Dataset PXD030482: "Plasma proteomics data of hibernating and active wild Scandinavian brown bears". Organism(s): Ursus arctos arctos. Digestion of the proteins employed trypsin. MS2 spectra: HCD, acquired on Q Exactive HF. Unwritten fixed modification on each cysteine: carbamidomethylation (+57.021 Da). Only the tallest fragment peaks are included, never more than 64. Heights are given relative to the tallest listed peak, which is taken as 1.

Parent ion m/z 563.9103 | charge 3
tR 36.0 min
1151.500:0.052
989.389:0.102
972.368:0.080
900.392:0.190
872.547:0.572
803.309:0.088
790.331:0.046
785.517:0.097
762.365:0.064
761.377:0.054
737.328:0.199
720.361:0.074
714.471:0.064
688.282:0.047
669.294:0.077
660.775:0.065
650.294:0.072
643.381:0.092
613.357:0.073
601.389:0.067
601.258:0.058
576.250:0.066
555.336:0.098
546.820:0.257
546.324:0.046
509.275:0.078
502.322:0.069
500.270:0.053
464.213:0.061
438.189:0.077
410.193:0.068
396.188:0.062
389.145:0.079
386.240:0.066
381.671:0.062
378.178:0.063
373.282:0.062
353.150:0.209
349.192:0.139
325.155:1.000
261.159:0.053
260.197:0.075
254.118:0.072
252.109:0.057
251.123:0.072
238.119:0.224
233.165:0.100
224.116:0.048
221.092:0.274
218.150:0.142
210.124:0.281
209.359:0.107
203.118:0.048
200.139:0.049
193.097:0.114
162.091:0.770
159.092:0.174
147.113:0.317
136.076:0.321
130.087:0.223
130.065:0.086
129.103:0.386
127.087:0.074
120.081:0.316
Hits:
1. (+26)-YYWGGHYSWDMAK (confidence 85%)
Mods: an acetaldehyde adduct on the N-terminus
Explained intensity: 52%
Bonds covered: 9 of 12
Precursor neutral mass: 1688.709 Da
Explained peaks: y(1)-H2O = 129.103; y(1)-NH3 = 130.087; imm(Y) = 136.076; y(1) = 147.113; imm(W) = 159.092; a(1) = 162.091; y(2)-H2O = 200.139; y(2) = 218.150; int GGH = 252.109; a(2) = 325.155; y(3) = 349.192; b(2) = 353.150; int SWD = 389.145; int WGGH = 438.189; y(4) = 464.213; y(10)(2+) = 576.250; y(5) = 650.294; y(11)-NH3(2+) = 660.775; y(11)(2+) = 669.294; y(6) = 737.328; b(6) = 790.331; y(7) = 900.392; y(10) = 1151.500